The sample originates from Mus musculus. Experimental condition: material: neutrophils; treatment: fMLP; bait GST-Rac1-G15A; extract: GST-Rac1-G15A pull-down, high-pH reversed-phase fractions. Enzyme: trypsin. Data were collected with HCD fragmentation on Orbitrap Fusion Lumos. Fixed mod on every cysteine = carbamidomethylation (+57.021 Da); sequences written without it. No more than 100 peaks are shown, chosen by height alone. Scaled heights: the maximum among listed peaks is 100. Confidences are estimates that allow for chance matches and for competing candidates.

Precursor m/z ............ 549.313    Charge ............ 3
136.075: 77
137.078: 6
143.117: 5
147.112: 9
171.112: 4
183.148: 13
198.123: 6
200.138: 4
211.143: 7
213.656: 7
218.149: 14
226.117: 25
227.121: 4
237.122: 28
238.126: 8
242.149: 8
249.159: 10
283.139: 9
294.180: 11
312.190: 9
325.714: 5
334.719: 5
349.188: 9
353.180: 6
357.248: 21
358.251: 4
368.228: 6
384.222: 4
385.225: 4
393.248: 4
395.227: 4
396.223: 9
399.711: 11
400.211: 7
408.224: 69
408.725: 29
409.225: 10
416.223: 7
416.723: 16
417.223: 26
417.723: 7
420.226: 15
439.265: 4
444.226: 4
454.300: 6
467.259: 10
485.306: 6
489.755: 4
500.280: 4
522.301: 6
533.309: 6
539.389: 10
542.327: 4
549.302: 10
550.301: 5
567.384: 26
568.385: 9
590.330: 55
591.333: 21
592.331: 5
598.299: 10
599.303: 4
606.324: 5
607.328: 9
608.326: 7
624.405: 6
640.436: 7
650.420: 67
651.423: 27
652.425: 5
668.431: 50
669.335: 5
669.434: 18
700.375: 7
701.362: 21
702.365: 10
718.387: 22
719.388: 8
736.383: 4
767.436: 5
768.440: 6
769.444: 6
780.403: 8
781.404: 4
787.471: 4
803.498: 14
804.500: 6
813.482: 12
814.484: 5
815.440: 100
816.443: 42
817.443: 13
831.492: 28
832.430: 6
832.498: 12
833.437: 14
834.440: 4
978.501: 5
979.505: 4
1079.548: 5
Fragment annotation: immonium Y at 136.075 | immonium Y M+1 at 137.078 | internal GL-CO at 143.117 | y1 at 147.112 | internal GL at 171.112 | internal PI-CO at 183.148 | internal PQ-CO at 198.123 | y2-H2O at 200.138 | internal PI at 211.143 | y2 at 218.149 | internal PQ at 226.117 | internal PQ M+1 at 227.121 | internal GLA at 242.149 | internal PQG at 283.139 | internal LTP-H2O at 294.180 | internal LTP at 312.190 | b6-H2O 2+ at 325.714 | b6 2+ at 334.719 | y3 at 349.188 | b3 at 357.248 | b3 M+1 at 358.251 | internal PQGL at 396.223 | y8-NH3 2+ at 399.711 | y8-NH3 2+ M+1 at 400.211 | y8 2+ at 408.224 | y8 2+ M+1 at 408.725 | y8 2+ M+2 at 409.225 | y4 at 420.226 | b4 at 454.300 | internal PQGLA at 467.259 | y9 2+ at 489.755 | y5 at 533.309 | a5 at 539.389 | b5 at 567.384 | b5 M+1 at 568.385 | y6 at 590.330 | y6 M+1 at 591.333 | y6 M+2 at 592.331 | internal PQGLAM at 598.299 | internal PQGLAM M+1 at 599.303 | a6 at 640.436 | b6-H2O at 650.420 | b6-H2O M+1 at 651.423 | b6-H2O M+2 at 652.425 | b6 at 668.431 | b6 M+1 at 669.434 | y7-NH3 at 701.362 | y7-NH3 M+1 at 702.365 | y7 at 718.387 | y7 M+1 at 719.388 | a7 at 803.498 | a7 M+1 at 804.500 | b7-H2O at 813.482 | b7-H2O M+1 at 814.484 | y8 at 815.440 | y8 M+1 at 816.443 | y8 M+2 at 817.443 | b7 at 831.492 | b7 M+1 at 832.498 | y9 at 978.501 | y9 M+1 at 979.505 | y10 at 1079.548
Likeliest peptide: K[Methyl]LTPITYPQGLAMAK
P(correct): 0.90
Lower-ranked matches: -
Modified residues: methylation on K1
Theoretical neutral mass: 1644.9273 Da
Bond coverage: 12 of 14
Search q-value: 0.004
Source protein: Ras-related C3 botulinum toxin substrate 1 (Rac1, P63001)
Species: Mus musculus
Measured neutral mass: 1644.917 Da
Order taken from the database: K1-T3